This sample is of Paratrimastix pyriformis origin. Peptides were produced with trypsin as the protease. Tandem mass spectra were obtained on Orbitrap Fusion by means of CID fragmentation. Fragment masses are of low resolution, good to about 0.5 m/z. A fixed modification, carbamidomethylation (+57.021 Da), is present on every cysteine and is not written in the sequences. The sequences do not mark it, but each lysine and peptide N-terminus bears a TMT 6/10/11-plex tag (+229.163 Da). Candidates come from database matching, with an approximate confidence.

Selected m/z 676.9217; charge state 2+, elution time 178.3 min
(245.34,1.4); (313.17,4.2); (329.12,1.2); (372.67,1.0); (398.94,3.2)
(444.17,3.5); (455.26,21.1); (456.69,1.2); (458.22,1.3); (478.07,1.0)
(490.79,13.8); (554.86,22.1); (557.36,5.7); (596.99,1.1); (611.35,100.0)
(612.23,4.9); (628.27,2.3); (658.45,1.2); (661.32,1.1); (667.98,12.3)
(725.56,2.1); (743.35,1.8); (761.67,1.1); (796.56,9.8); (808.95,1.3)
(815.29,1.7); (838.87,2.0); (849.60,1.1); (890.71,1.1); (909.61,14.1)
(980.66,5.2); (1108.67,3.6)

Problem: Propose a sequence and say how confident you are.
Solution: VEGPLAIAQLL [near certain]

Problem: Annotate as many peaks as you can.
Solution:
y4+ 444.17
y5+ 557.36
y6-NH3+ 611.35
y6+ 628.27
prec-H2O++ 667.98
b5+ 725.56
b6+ 796.56
b7+ 909.61
b8+ 980.66
b9+ 1108.67

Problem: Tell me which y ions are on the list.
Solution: y4, y5 and y6.

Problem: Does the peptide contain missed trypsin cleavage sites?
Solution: No, none.

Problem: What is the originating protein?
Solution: Nicotinate phosphoribosyltransferase (PAPYR_260, A0ABQ8UV92), residues 123 to 133.